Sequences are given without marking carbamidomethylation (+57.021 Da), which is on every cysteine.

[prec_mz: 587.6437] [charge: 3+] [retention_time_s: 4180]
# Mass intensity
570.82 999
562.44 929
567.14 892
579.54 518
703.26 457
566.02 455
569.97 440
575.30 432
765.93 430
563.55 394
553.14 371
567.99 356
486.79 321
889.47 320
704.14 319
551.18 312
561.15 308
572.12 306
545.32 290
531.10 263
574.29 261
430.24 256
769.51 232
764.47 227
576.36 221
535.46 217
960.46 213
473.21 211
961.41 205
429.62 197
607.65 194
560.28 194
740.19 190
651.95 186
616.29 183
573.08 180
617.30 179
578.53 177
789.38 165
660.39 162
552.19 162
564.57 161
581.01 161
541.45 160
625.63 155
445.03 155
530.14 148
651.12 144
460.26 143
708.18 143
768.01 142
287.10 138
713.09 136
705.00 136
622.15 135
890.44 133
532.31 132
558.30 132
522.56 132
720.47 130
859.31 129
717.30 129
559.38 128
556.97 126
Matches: {"RDDTWGGAIEISILSK": "90%"}
Mods: none | Theoretical neutral mass: 1759.9105 Da | Intensity explained: 11% | Backbone bonds with an ion: 6 of 15 | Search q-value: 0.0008
Annotation:
| m/z | ion |
|---|---|
| 430.24 | b8++ |
| 460.26 | y4+ |
| 486.79 | b9++ |
| 551.18 | b10++ |
| 660.39 | y6+ |
| 708.18 | b13++ |
| 764.47 | b14++ |
| 789.38 | y7+ |
| 859.31 | b8+ |

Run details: The digesting enzyme was trypsin. Tandem mass spectra were obtained by CID. Fragments were measured at unit resolution, so match them within 0.5 m/z.